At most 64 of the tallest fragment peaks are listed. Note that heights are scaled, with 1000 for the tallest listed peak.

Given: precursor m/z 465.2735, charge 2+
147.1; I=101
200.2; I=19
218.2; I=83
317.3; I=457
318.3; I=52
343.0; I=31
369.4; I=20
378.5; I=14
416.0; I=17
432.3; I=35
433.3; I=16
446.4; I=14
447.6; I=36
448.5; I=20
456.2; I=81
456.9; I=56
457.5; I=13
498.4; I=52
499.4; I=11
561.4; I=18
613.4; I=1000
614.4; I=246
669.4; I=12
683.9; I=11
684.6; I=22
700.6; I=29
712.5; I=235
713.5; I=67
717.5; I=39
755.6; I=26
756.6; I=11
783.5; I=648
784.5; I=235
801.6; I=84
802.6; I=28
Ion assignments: [(147.1, "y1"), (200.2, "y2-H2O"), (218.2, "y2"), (317.3, "y3"), (369.4, "b3"), (432.3, "y4"), (456.2, "precursor-H2O^2"), (498.4, "b4"), (499.4, "b4 isotope"), (613.4, "b5"), (614.4, "b5 isotope"), (700.6, "y6-NH3"), (712.5, "b6"), (713.5, "b6 isotope"), (717.5, "y6"), (755.6, "a7"), (783.5, "b7"), (784.5, "b7 isotope")]
Match: VIREDVAK [0.99]
Modified residues: none; Bonds covered: 6 of 7; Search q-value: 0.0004; Order not fixed by the main ion series: V1-I2

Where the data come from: This one is from Magallana gigas. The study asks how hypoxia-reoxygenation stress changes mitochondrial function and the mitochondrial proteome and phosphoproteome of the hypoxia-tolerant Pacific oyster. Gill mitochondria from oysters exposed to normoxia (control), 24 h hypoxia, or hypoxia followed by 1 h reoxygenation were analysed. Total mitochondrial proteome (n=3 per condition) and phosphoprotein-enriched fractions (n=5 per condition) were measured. The protein sample was treated with trypsin for digestion. Peptide fragmentation: CID. Fragment m/z values are accurate only to about 0.5.